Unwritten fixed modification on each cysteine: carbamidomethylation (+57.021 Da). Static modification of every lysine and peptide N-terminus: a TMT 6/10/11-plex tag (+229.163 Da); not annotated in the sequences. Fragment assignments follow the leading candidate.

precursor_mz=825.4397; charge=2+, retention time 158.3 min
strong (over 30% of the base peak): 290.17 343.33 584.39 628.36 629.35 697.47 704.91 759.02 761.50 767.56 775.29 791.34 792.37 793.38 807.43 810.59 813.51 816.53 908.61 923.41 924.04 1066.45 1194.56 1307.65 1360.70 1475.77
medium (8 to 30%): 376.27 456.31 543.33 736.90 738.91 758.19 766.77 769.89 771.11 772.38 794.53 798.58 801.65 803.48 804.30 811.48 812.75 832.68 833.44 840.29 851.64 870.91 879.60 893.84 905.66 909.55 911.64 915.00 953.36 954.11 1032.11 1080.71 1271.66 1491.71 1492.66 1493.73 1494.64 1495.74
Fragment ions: [(290.17, "y2"), (343.33, "b1"), (456.31, "b2"), (584.39, "b3"), (697.47, "b4"), (810.59, "b5"), (811.48, "b5 13C"), (816.53, "precursor-H2O 2+"), (840.29, "y7"), (911.64, "b6"), (953.36, "y8"), (1066.45, "y9"), (1194.56, "y10"), (1307.65, "y11"), (1360.70, "b10"), (1475.77, "b11")]
Likeliest peptide: LLQLLTCSSDDR (high)
Elemental formula: C66[13C]4H121N18[15N]O24S
Theoretical neutral mass: 1648.8657 Da
Backbone bonds with an ion: 8 of 11
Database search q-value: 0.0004
Protein's organism: Homo sapiens
Measured neutral mass: 1648.865 Da
Stretches of unproven order: C7-D10

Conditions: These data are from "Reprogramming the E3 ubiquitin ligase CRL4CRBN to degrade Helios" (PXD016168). Sample organism: Homo sapiens. Sample conditions: run type: fraction series; strain: Jurkat; material: cells; health: T-cell acute lymphoblastic leukemia cell line; time: 4 hours; tmt channels: vehicle (DMSO) x3, ALV1 1 µM, ALV2 1 µM; fraction: 3. Proteins were digested with trypsin. Instrument: Orbitrap Fusion Lumos (fragmentation by CID). MS2 resolution: low (0.5 m/z tolerance).